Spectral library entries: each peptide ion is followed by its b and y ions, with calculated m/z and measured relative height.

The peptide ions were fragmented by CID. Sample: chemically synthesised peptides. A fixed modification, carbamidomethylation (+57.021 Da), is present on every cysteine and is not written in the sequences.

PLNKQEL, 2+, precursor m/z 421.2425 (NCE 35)
```
132.1019 [91] <y1>;
211.1441 [227] <b2>;
261.1445 [23] <y2>;
291.1739 [45] <b5^2>;
316.1741 [23] <y5^2>;
325.1870 [125] <b3>;
355.6952 [999] <b6^2>;
372.7162 [45] <y6^2>;
389.2031 [136] <y3>;
453.2820 [91] <b4>;
517.2980 [68] <y4>;
581.3406 [182] <b5>;
631.3409 [874] <y5>;
710.3832 [352] <b6>;
744.4250 [216] <y6>
```

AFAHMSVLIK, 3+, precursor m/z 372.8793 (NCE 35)
```
147.1128 [20] <y1>;
219.1128 [80] <b2>;
260.1969 [10] <y2>;
345.7146 [20] <y6^2>;
414.2440 [20] <y7^2>;
449.7626 [999] <y8^2>;
523.2968 [310] <y9^2>;
559.3813 [20] <y5>;
690.4219 [20] <y6>
```

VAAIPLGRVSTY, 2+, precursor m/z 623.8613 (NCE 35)
```
182.0812 [20] <y1>;
242.1499 [20] <b3>;
283.1288 [40] <y2>;
355.2340 [190] <b4>;
370.1609 [10] <y3>;
446.7480 [210] <y8^2>;
452.2867 [10] <b5>;
469.2293 [10] <y4>;
482.8005 [60] <b10^2>;
533.3244 [160] <b11^2>;
565.3708 [50] <b6>;
682.3519 [90] <y6>;
778.4934 [30] <b8>;
795.4359 [20] <y7>;
877.5618 [70] <b9>;
892.4887 [999] <y8>;
964.5938 [130] <b10>;
1065.6415 [70] <b11>
```

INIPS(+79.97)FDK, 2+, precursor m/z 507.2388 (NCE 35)
```
228.1343 [866] <b2>;
262.1397 [50] <y2>;
337.1333 [33] <y5^2>;
341.2183 [500] <b3>;
393.6753 [300] <y6^2>;
409.2082 [50] <y3>;
438.2711 [33] <b4>;
576.2065 [200] <y4>;
605.2695 [17] <b5>;
673.2593 [999] <y5>;
752.3379 [33] <b6>;
786.3433 [400] <y6>;
867.3648 [50] <b7>;
900.3863 [67] <y7>
```

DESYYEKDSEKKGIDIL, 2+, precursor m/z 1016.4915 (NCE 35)
```
332.1089 [20] <b3>;
473.2970 [10] <y4>;
495.1722 [20] <b4>;
515.7036 [10] <b8^2>;
623.7410 [10] <b10^2>;
658.2355 [160] <b5>;
687.7885 [20] <b11^2>;
687.8774 [10] <y12^2>;
751.8359 [40] <b12^2>;
769.4091 [120] <y13^2>;
780.3466 [40] <b13^2>;
786.5084 [170] <y7>;
787.2781 [120] <b6>;
836.8887 [370] <b14^2>;
850.9407 [70] <y14^2>;
894.4022 [979] <b15^2>;
915.5510 [80] <y8>;
950.9442 [999] <b16^2>;
958.9780 [460] <y16^2>;
1002.5830 [160] <y9>;
1030.4000 [140] <b8>;
1117.6100 [150] <y10>;
1245.7048 [140] <y11>;
1246.4746 [190] <b10>;
1374.7474 [210] <y12>;
1502.6646 [140] <b12>;
1537.8108 [40] <y13>;
1672.7700 [20] <b14>
```

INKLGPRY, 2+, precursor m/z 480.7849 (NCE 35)
```
182.0812 [150] <y1>;
228.1343 [160] <b2>;
303.1739 [10] <y5^2>;
338.1823 [100] <y2>;
356.2292 [170] <b3>;
367.2214 [440] <y6^2>;
390.2480 [190] <b7^2>;
424.2429 [370] <y7^2>;
435.2350 [160] <y3>;
469.3133 [420] <b4>;
492.2565 [999] <y4>;
526.3348 [60] <b5>;
605.3406 [919] <y5>;
733.4355 [320] <y6>;
779.4886 [50] <b7>;
847.4785 [30] <y7>
```

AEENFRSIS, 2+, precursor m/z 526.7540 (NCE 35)
```
201.0870 [120] <b2>;
219.1339 [10] <y2>;
306.1660 [20] <y3>;
330.1296 [30] <b3>;
417.6907 [10] <b7^2>;
426.7141 [90] <y7^2>;
444.1725 [30] <b4>;
462.2671 [110] <y4>;
474.2327 [999] <b8^2>;
491.2354 [30] <y8^2>;
591.2409 [40] <b5>;
609.3355 [30] <y5>;
723.3784 [40] <y6>;
747.3420 [40] <b6>;
834.3741 [20] <b7>;
852.4210 [50] <y7>
```